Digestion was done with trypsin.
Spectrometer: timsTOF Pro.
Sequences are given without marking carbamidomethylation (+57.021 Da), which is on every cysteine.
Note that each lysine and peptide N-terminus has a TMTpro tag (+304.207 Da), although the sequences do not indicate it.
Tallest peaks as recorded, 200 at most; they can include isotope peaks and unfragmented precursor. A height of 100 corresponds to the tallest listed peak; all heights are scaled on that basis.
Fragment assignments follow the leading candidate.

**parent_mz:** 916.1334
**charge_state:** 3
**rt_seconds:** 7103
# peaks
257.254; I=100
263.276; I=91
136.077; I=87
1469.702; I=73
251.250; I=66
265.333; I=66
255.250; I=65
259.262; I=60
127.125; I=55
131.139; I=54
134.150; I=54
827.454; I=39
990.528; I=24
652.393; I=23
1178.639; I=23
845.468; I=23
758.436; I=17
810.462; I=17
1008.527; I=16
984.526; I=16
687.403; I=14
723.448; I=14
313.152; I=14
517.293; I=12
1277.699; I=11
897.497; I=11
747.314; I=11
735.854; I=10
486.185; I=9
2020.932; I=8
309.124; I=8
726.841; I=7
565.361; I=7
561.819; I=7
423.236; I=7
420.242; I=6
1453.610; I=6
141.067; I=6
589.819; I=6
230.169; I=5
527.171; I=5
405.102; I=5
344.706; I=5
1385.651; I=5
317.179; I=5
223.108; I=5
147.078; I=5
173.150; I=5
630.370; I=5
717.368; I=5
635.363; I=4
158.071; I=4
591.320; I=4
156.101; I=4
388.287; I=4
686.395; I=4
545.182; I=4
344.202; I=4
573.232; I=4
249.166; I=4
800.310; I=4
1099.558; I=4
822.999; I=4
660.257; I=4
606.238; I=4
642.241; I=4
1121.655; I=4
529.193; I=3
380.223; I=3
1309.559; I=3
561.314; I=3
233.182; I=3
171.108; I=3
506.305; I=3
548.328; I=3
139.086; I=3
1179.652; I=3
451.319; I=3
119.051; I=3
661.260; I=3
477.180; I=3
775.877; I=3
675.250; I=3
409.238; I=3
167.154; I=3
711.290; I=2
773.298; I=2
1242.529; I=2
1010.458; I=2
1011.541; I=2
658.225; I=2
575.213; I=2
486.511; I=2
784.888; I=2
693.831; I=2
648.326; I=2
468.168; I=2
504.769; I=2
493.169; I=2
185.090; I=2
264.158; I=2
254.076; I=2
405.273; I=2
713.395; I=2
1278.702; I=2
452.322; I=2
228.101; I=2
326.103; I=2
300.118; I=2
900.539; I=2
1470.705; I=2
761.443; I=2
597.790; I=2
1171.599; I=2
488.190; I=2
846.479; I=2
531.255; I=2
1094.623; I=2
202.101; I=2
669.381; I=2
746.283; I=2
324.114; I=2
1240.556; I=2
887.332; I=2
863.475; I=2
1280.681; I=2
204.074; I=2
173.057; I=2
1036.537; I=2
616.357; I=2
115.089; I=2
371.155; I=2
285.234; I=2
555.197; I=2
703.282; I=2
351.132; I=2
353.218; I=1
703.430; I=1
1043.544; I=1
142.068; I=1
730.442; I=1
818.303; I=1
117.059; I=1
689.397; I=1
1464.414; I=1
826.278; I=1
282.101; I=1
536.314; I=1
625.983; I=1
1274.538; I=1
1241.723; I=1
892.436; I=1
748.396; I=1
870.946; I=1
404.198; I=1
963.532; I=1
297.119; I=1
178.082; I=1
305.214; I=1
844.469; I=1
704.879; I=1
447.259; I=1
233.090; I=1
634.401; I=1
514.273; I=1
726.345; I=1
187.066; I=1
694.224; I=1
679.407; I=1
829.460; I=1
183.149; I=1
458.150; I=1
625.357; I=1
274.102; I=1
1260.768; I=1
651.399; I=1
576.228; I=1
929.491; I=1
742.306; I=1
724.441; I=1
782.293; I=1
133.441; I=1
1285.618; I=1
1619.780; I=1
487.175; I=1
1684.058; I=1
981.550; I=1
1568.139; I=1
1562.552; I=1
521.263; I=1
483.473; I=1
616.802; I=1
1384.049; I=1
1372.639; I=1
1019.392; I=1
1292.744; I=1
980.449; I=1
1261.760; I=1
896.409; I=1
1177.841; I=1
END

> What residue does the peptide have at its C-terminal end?
Lysine, i.e. K.

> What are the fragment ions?
127.125 reporter; 131.139 reporter; 134.150 reporter; 136.077 immonium Y; 274.102 SDA internal; 300.118 PSD internal; 305.214 intact tag; 371.155 PSDA internal; 420.242 b1; 451.319 y1; 486.185 PSDAD internal; 517.293 b2; 565.361 y2; 635.363 y3-NH3; 652.393 y3; 669.381 b4-H2O; 687.403 b4; 726.345 y12-H2O++; 726.841 y12-NH3++; 730.442 a5; 758.436 b5; 775.877 y13-H2O++; 784.888 y13++; 810.462 y5; 827.454 b6-H2O; 845.468 b6; 846.479 b6 M+1; 897.497 y6; 984.526 y7; 990.528 b7-H2O; 1008.527 b7; 1099.558 y8; 1178.639 b9; 1179.652 b9 M+1; 1277.699 b10; 1278.702 b10 M+1; 1285.618 y10; 1372.639 y11; 1469.702 y12; 1470.705 y12 M+1

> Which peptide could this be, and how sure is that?
DPLGASYLGVPSDADSSSASNK (confidence 99%)

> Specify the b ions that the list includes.
b1, b2, b4, b5, b6, b7, b9 and b10.

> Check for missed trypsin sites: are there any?
No site was missed.

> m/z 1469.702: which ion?
You are looking at y12 at m/z 1469.702, which corresponds to the last 12 residues (PSDADSSSASNK), charge 1+.